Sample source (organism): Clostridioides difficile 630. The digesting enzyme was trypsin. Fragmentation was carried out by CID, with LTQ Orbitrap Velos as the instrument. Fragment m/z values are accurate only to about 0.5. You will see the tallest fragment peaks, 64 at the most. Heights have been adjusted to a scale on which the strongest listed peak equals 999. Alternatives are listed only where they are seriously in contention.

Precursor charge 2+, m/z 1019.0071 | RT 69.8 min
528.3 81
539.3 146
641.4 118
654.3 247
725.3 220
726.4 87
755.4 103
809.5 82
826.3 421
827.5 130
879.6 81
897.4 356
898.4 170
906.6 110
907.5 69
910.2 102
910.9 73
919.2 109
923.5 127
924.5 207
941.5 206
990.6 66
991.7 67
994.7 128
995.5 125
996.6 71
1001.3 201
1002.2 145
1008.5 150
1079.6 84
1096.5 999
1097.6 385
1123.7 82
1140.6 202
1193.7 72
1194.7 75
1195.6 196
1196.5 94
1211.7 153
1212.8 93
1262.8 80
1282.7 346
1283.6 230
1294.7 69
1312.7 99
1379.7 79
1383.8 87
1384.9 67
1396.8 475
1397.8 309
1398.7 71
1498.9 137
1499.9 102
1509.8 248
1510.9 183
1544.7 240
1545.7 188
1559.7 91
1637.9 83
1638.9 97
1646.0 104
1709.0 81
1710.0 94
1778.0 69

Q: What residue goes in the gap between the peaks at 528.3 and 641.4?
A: The gap is 113.1, which matches leucine or isoleucine (L/I), residue mass 113.1.

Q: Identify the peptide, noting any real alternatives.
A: LSQAQLNSVAQATADFMNK (confidence 0.99)

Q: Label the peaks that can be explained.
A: 528.3 (b5) | 539.3 (y4) | 641.4 (b6) | 654.3 (y5) | 725.3 (y6) | 726.4 (y6 isotope) | 755.4 (b7) | 826.3 (y7) | 827.5 (y7 isotope) | 897.4 (y8) | 898.4 (y8 isotope) | 919.2 (y17++) | 923.5 (b9-H2O) | 924.5 (b9-NH3) | 941.5 (b9) | 1008.5 (y9-NH3) | 1096.5 (y10) | 1097.6 (y10 isotope) | 1140.6 (b11) | 1193.7 (b12-H2O) | 1194.7 (b12-NH3) | 1195.6 (y11) | 1196.5 (y11 isotope) | 1211.7 (b12) | 1212.8 (b12 isotope) | 1282.7 (y12) | 1283.6 (y12 isotope) | 1294.7 (b13-H2O) | 1312.7 (b13) | 1379.7 (y13-NH3) | 1383.8 (b14) | 1384.9 (b14 isotope) | 1396.8 (y13) | 1397.8 (y13 isotope) | 1498.9 (b15) | 1499.9 (b15 isotope) | 1509.8 (y14) | 1510.9 (y14 isotope) | 1637.9 (y15) | 1638.9 (y15 isotope) | 1709.0 (y16) | 1710.0 (y16 isotope)

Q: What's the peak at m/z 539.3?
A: m/z 539.3 = y4; the last 4 residues (FMNK), charge 1+.

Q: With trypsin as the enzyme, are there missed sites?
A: No missed cleavages.